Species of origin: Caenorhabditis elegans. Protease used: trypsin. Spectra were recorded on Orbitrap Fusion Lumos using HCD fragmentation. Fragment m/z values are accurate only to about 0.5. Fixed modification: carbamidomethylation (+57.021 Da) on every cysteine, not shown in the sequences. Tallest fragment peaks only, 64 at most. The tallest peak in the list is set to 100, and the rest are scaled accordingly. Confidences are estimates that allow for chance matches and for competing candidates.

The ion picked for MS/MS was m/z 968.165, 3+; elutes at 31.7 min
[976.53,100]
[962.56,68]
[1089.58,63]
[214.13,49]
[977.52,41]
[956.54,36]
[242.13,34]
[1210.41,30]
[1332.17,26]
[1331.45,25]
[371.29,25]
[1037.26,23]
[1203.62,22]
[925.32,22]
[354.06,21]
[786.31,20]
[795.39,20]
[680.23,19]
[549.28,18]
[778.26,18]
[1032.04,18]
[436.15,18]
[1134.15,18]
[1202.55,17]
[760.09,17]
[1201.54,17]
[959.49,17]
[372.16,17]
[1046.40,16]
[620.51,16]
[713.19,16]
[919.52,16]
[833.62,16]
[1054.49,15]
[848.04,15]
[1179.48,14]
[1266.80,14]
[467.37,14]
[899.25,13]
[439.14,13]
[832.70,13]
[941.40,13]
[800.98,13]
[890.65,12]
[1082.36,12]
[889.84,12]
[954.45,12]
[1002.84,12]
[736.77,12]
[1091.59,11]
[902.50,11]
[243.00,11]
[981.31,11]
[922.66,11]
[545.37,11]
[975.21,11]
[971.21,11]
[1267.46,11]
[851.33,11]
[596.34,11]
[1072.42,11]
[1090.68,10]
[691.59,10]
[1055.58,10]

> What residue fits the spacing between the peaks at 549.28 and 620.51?
Peak-to-peak difference 71.23; matches alanine (A), residue mass 71.04.

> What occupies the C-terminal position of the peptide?
Lysine (K)

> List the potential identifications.
QLEIEQAELKSSNTELIGNNAALSAMK
P(correct): 99%

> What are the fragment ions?
214.13 = a2; 242.13 = b2; 354.06 = b3-NH3; 371.29 = b3 or b6^2+; 436.15 = y4; 545.37 = y11^2+; 549.28 = y5; 596.34 = b5-NH3; 620.51 = y6; 786.31 = b14^2+; 795.39 = b7-NH3; 902.50 = y9-NH3; 919.52 = y9; 941.40 = b8; 959.49 = y10-NH3; 962.56 = precursor-H2O^3+; 976.53 = y10; 977.52 = y10 isotope; 1046.40 = y20^2+; 1054.49 = b9; 1055.58 = b9 isotope; 1089.58 = y11; 1090.68 = y11 isotope; 1202.55 = y12; 1210.41 = y23^2+; 1266.80 = y24^2+; 1331.45 = y25^2+ or y13

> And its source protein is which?
Myosin-1 (myo-1, P02567), residues 1708 to 1734.

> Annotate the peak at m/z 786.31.
m/z 786.31 is assigned as b14^2+, that is, the first 14 residues (QLEIEQAELKSSNT), charge 2+.

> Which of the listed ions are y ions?
y4, y5, y6, y9, y10, y11, y12, y20, y23 and y24.